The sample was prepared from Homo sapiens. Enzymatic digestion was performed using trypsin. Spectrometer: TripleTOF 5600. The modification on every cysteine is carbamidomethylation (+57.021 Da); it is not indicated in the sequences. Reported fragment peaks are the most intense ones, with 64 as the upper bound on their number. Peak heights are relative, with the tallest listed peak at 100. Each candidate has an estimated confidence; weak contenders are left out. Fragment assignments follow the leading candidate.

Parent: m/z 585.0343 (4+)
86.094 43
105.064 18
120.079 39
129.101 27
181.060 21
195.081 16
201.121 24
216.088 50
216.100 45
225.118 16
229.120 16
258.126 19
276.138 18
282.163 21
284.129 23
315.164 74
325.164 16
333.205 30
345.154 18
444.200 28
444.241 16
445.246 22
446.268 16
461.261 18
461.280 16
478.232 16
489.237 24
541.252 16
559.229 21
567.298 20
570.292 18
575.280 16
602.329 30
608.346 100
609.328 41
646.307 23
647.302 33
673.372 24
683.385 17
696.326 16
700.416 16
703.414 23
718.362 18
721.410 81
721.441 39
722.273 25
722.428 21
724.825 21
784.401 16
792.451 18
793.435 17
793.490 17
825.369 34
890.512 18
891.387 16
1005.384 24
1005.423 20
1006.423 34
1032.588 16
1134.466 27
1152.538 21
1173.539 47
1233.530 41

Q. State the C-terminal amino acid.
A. Lysine [K].

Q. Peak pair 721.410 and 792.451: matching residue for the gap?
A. The spacing of 71.041 matches alanine (A), whose residue mass is 71.037.

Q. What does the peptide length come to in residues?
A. Length: 21 residues.

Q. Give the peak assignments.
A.
* 461.280 = y4
* 608.346 = y5 +F
* 721.410 = y6 +L
* 792.451 = y7 +A
* 567.298 = y10(2+) +EDP
* 216.100 = b2 +SQ
* 315.164 = b3 +V
* 444.200 = b4 +E
* 541.252 = b5 +P
* 724.825 = b13(2+)
* 129.101 = y1-H2O
* 444.241 = y4-NH3
* 703.414 = y6-H2O
* 478.232 = internal ADYK
* 575.280 = internal PADYK
* 86.094 = imm L/I
* 120.079 = imm F

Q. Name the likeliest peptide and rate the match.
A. {"SQVEPADYKADEDPALFQSVK": "very strong"}

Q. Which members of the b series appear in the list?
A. b2, b3, b4, b5 and b13.

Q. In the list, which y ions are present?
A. y4, y5, y6, y7 and y10.